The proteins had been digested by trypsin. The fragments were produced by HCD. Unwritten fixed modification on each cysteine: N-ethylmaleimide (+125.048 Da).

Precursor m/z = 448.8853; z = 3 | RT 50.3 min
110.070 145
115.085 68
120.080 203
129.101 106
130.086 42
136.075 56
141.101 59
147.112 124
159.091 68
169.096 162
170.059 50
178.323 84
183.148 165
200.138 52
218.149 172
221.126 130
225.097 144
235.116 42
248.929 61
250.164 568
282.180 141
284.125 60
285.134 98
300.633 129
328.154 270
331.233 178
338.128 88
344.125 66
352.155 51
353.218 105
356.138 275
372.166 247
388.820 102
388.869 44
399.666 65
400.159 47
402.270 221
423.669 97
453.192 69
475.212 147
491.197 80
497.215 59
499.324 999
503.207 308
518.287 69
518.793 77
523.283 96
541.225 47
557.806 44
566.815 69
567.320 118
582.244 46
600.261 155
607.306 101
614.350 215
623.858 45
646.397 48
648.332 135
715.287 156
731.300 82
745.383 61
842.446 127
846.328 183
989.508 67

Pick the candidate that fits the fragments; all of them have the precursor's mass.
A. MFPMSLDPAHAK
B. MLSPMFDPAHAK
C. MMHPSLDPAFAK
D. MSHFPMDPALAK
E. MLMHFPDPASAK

Option D.

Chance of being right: 99%
Fragment annotation:
499.32: y5
250.16: y5^2
503.21: b4
356.14: b3
372.17: int(SHF)
402.27: y4
614.35: y6
120.08: imm. F
846.33: b7
331.23: y3
218.15: y2
169.10: int(PA)
600.26: b5
475.21: a4
110.07: imm. H
225.10: int(SH)
282.18: int(PAL)
300.63: b5^2
842.45: y8
147.11: y1
129.10: y1-H2O
353.22: int(PALA)
607.31: y11^2
285.13: int(HF)
423.67: b7^2
338.13: b3-H2O
731.30: b6
491.20: int(FPMD)
989.51: y9
344.13: int(PMD)
745.38: y7
284.13: int(DPA)
141.10: int(PA-CO)
200.14: y2-H2O
582.24: b5-H2O
130.09: y1-NH3